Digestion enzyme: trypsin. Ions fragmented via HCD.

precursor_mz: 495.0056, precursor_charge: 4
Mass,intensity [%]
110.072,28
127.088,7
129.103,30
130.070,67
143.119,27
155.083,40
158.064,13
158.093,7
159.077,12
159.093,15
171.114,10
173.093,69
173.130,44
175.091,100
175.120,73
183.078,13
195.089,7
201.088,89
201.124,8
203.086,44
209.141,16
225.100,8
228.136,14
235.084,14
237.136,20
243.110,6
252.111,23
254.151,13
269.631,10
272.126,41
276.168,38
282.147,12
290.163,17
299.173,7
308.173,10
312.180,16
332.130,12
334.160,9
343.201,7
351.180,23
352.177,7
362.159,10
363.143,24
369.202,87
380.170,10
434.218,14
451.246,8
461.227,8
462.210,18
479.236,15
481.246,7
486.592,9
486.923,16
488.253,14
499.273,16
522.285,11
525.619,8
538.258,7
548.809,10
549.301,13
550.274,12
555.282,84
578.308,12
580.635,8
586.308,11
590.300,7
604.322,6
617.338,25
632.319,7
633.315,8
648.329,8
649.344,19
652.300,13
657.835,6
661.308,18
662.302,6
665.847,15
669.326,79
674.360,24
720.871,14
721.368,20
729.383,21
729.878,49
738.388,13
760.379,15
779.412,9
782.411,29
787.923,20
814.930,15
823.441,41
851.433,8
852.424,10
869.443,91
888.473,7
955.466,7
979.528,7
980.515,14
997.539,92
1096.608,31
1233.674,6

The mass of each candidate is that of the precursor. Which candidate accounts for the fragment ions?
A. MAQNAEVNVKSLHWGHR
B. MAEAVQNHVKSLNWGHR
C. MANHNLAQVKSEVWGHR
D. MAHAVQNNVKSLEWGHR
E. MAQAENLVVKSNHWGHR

Candidate B: MAEAVQNHVKSLNWGHR. Count the b and y ions that match: 7 for A, 21 for B, 6 for C, 5 for D and 6 for E.

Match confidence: 0.99
Assignments: 110.072 (imm. H), 143.119 (AV-CO internal), 158.093 (y1-NH3), 159.093 (imm. W), 171.114 (AV internal), 173.093 (AE-CO internal), 173.130 (SL-CO internal), 175.091 (a2), 175.120 (y1), 183.078 (AE-H2O internal), 195.089 (GH internal), 201.088 (AE internal), 201.124 (SL internal), 203.086 (b2), 209.141 (HV-CO internal), 228.136 (VQ internal), 237.136 (HV internal), 243.110 (QN internal), 252.111 (NH internal), 269.631 (y4-NH3^2+), 272.126 (AEA internal), 299.173 (AVQ internal), 312.180 (y2), 332.130 (b3), 351.180 (NHV internal), 352.177 (y3-NH3), 369.202 (y3), 380.170 (QNH internal), 479.236 (VQNH internal), 499.273 (y8^2+), 525.619 (y13^3+), 538.258 (y4-NH3), 548.809 (y9^2+), 549.301 (y14^3+), 555.282 (y4), 617.338 (y10^2+), 652.300 (y5-NH3), 665.847 (y11-NH3^2+), 669.326 (y5), 674.360 (y11^2+), 729.383 (y12-H2O^2+), 729.878 (y12-NH3^2+), 738.388 (y12^2+), 779.412 (y13-NH3^2+), 782.411 (y6), 787.923 (y13^2+), 814.930 (y14-NH3^2+), 823.441 (y14^2+), 851.433 (y7-H2O), 852.424 (y7-NH3), 869.443 (y7), 979.528 (y8-H2O), 980.515 (y8-NH3), 997.539 (y8), 1096.608 (y9), 1233.674 (y10)